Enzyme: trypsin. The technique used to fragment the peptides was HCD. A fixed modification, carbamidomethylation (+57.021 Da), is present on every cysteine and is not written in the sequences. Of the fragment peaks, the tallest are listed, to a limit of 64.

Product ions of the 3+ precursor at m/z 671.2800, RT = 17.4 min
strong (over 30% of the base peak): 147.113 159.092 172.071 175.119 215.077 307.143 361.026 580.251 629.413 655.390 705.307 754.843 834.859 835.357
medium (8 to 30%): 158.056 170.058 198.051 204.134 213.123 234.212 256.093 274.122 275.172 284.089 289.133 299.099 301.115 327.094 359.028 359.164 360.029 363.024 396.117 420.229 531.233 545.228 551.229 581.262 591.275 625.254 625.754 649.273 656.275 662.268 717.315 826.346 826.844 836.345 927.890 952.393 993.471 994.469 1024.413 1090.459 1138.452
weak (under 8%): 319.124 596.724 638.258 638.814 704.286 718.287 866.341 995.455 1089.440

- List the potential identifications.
  (carb)-NGECVNDRGSYHCICK
Estimated confidence: 99%

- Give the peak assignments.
  y1 +K (147.113) | y2 +C (307.143) | y3 +I (420.229) | y4 +C (580.251) | y5 +H (717.315) | y5++ (359.164) | y11++ (705.307) | y12++ +V (754.843) | y13++ +C (834.859) | y15++ +GE (927.890) | b1 +(carb)-N (158.056) | b2 +G (215.077) | y2-H2O (289.133) | y13-NH3++ (826.346) | b2-NH3 (198.051) | b3-NH3 (327.094) | y13-NH3++ iso1 (826.844) | y13++ iso1 (835.357)

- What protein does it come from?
  Fibrillin-1 (FBN1, P35555), residues 2415 to 2430.

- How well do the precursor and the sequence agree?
  The expected m/z is 671.2771, making the error +4.3 ppm.

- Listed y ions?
  y1, y2, y3, y4, y5, y11, y12, y13 and y15.

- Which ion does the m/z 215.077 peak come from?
  m/z 215.077, ion b2, the first 2 residues (NG), charge 1+.